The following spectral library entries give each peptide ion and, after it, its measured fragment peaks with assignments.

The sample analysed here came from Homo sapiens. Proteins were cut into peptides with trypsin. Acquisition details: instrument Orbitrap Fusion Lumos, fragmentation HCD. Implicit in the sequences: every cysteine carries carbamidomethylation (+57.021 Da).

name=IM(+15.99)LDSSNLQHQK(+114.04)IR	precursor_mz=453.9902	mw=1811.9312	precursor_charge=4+
          m/e    height (%)           Ion
      147.113            20
      169.133            16
      175.119            48            y1
      178.213            77
      180.101            42
      201.123            14
      215.139            39
      243.135            19
      246.156            99
      261.127            57            b2
      314.182            31
      361.183           100
      376.151            18
      398.235            38          y5²⁺
      445.227            50
      467.249            14
      489.242            22            b4
      518.809            17          y7²⁺
      530.343            21            y3
      567.815            23
      585.300            25
      592.294            46
      604.275            14
      606.342            14
      658.402            45            y4
      663.331            22
      664.343            16
      665.363            69
      682.315            21
      699.354            16
      710.309            14
      716.362            14
      753.353            35
      770.387            19
      771.451            14
      776.394            14
      794.403            60
      795.444            63            y5
      900.433            18
      923.512            16            y6
//
Probability correct: 99%